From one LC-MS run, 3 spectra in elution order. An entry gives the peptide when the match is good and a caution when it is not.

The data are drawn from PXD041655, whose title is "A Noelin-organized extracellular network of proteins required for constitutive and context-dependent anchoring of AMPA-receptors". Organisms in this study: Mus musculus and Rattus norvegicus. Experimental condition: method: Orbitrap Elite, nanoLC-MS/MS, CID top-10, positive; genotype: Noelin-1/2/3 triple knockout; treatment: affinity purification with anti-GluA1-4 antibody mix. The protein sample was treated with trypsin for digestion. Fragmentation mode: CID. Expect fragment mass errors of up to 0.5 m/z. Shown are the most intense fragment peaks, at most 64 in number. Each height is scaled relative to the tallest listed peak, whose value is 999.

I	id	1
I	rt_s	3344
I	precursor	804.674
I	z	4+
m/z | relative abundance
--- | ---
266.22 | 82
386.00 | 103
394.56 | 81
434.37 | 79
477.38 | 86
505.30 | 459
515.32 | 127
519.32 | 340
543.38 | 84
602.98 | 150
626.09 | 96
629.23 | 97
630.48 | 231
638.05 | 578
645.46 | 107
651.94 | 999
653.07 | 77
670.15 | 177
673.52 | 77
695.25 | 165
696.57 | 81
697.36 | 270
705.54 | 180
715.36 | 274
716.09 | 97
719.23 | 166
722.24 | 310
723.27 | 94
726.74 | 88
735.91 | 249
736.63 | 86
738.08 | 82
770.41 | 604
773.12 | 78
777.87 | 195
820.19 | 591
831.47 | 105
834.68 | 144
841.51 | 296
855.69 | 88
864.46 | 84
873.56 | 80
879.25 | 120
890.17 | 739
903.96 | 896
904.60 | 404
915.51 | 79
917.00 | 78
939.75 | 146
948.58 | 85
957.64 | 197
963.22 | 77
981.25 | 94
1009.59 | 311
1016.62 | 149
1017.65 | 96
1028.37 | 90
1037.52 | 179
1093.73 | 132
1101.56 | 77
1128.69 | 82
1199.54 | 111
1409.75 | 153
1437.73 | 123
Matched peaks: no ion series assigned
Match: no reliable match

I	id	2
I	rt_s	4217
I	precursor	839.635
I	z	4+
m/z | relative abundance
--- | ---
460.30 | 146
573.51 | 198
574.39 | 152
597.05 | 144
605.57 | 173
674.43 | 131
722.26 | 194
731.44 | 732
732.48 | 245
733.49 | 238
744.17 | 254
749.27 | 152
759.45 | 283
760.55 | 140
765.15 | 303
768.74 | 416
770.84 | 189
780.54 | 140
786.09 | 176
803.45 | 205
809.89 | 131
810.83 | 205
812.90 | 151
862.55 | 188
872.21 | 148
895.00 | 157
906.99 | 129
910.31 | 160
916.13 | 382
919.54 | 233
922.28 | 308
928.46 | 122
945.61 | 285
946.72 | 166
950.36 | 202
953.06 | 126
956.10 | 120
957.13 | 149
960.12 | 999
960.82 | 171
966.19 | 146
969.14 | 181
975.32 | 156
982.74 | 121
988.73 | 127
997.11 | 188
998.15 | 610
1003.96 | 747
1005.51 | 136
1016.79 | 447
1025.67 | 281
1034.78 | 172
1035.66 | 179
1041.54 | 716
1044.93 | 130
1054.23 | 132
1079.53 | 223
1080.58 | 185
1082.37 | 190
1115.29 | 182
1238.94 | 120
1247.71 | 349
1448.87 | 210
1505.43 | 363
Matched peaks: 460.30: y4, 573.51: y5, 597.05: y12++, 674.43: y6, 731.44: y7, 732.48: y7 iso1, 862.55: y8, 919.54: y9, 922.28: y27+++, 975.32: y28+++, 997.11: b17++, 1025.67: b18++, 1034.78: y10, 1054.23: b19++, 1082.37: b20++, 1247.71: b24++, 1448.87: b28++, 1505.43: b29++
Match: ESESC(+57.02)DC(+57.02)LQGFQLTHSLGGGTGS(+27.99)GMGTLLISK
Probability correct: 0.55
Alternatives: ESESC(+57.02)DC(+57.02)LQGFQLTHSLGGGT(+27.99)GSGMGTLLISK [0.20]
These differ only in where the modification sits.

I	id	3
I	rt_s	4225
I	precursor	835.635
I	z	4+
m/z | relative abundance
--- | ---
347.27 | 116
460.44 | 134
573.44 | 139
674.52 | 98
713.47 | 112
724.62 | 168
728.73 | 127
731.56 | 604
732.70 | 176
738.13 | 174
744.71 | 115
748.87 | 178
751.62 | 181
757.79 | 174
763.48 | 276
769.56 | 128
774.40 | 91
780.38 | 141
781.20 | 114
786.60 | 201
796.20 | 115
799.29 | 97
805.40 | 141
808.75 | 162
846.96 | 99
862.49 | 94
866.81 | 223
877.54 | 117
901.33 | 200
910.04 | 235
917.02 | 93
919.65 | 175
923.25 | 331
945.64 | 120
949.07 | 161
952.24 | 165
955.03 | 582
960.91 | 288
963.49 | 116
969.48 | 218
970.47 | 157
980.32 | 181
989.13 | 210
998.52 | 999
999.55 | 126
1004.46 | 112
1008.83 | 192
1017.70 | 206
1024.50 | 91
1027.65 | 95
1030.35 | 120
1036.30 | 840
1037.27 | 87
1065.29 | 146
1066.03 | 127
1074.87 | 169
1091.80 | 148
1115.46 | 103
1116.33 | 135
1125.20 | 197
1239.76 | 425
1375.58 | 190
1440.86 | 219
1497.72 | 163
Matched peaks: 347.27: y3, 460.44: y4 or y9++, 573.44: y5, 674.52: y6, 713.47: y7-H2O or b12++, 731.56: y7, 732.70: y7 iso1, 862.49: y8, 919.65: y9, 923.25: b16-H2O++ or b27+++, 989.13: b17++, 1004.46: y29+++, 1017.70: b18++, 1074.87: b20++, 1091.80: y11, 1125.20: b21++, 1239.76: b24++, 1440.86: b28++
Match: EAESC(+57.02)DC(+57.02)LQGFQLTHSLGGGTGS(+27.99)GMGTLLISK
Probability correct: 0.30